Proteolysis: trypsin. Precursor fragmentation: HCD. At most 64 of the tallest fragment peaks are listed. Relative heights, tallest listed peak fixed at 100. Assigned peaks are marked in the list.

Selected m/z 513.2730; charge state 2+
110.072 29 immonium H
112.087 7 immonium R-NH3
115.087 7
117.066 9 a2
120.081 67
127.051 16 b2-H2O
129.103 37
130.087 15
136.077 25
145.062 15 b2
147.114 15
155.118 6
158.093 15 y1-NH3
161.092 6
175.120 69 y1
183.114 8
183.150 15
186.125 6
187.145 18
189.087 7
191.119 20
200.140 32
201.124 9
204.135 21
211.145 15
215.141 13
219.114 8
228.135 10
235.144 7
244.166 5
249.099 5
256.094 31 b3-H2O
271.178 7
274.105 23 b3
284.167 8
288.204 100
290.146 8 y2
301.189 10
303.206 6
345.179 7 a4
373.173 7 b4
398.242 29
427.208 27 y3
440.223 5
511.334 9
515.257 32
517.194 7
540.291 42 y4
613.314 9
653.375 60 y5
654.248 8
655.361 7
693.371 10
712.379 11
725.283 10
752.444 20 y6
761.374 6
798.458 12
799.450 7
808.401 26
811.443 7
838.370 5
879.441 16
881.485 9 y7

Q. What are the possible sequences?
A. GSEVLLHDR
Confidence: near certain
Other possibilities: none close

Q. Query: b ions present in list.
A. b2, b3 and b4.

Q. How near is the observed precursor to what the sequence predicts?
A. The theoretical m/z is 513.2724, which gives an error of +1.3 ppm.

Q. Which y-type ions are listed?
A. y1, y2, y3, y4, y5, y6 and y7.

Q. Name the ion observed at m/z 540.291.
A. Ion: y4. m/z: 540.291. Corresponds to the last 4 residues (LHDR), charge 1+.